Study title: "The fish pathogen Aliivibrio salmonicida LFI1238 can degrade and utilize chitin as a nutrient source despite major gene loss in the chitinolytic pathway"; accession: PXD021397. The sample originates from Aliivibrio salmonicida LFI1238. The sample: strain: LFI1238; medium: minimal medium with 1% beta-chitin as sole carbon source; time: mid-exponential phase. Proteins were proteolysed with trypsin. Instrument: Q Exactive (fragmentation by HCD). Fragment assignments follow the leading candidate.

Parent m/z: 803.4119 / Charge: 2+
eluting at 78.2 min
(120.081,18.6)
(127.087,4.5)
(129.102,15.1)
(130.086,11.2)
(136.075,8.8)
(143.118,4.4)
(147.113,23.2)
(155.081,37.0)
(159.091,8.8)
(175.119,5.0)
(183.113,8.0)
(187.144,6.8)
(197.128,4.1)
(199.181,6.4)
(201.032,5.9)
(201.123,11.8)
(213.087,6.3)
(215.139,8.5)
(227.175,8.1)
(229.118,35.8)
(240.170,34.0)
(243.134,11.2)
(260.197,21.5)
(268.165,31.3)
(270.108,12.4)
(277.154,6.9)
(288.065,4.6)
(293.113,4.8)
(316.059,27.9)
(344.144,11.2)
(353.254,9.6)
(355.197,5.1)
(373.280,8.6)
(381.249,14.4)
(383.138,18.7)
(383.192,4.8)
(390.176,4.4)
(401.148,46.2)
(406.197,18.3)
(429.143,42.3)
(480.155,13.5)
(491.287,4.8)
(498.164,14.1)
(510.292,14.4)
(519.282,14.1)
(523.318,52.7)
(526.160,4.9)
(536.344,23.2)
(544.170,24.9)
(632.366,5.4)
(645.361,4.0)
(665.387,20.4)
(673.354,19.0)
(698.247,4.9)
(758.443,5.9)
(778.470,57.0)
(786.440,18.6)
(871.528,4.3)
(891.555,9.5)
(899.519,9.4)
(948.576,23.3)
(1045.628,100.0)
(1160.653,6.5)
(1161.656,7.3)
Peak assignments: y9 = 1045.63; y6 = 778.47; y9²⁺ = 523.32; internal PGI = 268.17; y8 = 948.58; y4 = 536.34; y1 = 147.11; y2 = 260.20; y5 = 665.39; internal PGIIEY = 673.35; internal IEY = 406.20; y1-H2O = 129.10; internal PGIIE = 510.29; internal PGII = 381.25; internal IIEY = 519.28; internal DPG = 270.11; y1-NH3 = 130.09; internal DLD = 344.14; y7 = 891.56; imm. Y = 136.08; y3 = 373.28; y10+i = 1161.66; y10 = 1160.65; internal LDPG = 383.19
Assignment: C[Carbamidomethyl]GDLDPGIIEYLLK - 99%
Calculated monoisotopic mass: 1604.8120 Da
Mass error: -1.7 ppm
Bond coverage: 10 of 13
Protein's organism: Aliivibrio salmonicida
Observed mass: 1604.809 Da
Residues the ladder does not order: C1-L4